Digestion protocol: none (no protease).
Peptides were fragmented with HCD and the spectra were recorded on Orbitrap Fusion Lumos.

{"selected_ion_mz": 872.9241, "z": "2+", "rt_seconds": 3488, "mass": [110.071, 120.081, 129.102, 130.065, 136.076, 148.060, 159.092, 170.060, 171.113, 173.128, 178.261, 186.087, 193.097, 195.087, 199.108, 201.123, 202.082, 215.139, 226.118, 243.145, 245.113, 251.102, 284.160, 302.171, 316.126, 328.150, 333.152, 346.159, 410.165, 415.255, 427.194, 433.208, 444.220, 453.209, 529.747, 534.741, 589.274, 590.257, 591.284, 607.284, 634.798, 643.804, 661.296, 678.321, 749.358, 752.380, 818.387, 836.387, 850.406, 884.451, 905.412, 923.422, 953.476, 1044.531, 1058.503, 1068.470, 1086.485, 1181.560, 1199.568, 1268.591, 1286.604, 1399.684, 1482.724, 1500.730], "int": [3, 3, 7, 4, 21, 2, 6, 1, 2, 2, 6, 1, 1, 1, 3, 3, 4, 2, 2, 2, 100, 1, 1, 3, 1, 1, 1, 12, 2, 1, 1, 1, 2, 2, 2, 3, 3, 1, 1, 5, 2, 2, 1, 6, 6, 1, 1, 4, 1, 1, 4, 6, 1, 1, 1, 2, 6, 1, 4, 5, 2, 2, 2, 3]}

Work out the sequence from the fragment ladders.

Precursor record: m/z 872.9241 | charge 2+ | neutral mass 1743.834 Da.

y fragments, read from the C-terminus, starting with one water and one proton (19.018):
y1 148.060: +129.042 = E
y2 245.113: +97.053 = P
y3 346.159: +101.046 = T
From the last y ion up to MH+: 1398.68 = unidentified residues

In the b series, reading runs from the N-terminus and begins at a proton (1.007):
b2 202.082: +201.075 = a gap consistent with N + S
b3 316.126: +114.044 = N
b4 444.220: +128.094 = K
b5 607.284: +163.064 = Y
b6 678.321: +71.037 = A
b7 749.358: +71.037 = A
b8 836.387: +87.029 = S
b9 923.422: +87.035 = S
b10 1086.485: +163.063 = Y
b11 1199.568: +113.083 = L/I
b12 1286.604: +87.036 = S
b13 1399.684: +113.080 = L/I
b14 1500.730: +101.046 = T
Last b ion to MH+ minus water: 226.10 = a gap consistent with E + P

Together the steps give (201.075 Da)NKYAASSYLSLTPE, with each open stretch written as its mass. I and L are not distinguished.

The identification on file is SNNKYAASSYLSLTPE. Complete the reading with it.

SN accounts for the 201.075 gap (calc. 201.075).
Peptide mass: 1743.832 Da (calculated).

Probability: 99%
Annotation: immonium Y (136.076); y(1) (148.060); internal TP-CO (171.113); internal LS-CO (173.128); internal TP (199.108); internal LS (201.123); b(2) (202.082); internal LT (215.139); internal NK (243.145); y(2) (245.113); internal SY (251.102); internal SLT-H2O (284.160); internal SLT (302.171); b(3) (316.126); y(3)-H2O (328.150); y(3) (346.159); internal LSLT (415.255); b(4)-NH3 (427.194); b(4) (444.220); b(9)-H2O^2 (453.209); b(10)-H2O^2 (534.741); b(5)-H2O (589.274); b(5)-NH3 (590.257); b(11)-H2O^2 (591.284); b(5) (607.284); b(12)-H2O^2 (634.798); b(12)^2 (643.804); b(6)-NH3 (661.296); b(6) (678.321); b(7) (749.358); b(8) (836.387); b(9)-H2O (905.412); b(9) (923.422); b(10)-H2O (1068.470); b(10) (1086.485); b(11)-H2O (1181.560); b(11) (1199.568); b(12)-H2O (1268.591); b(12) (1286.604); b(13) (1399.684); b(14)-H2O (1482.724); b(14) (1500.730)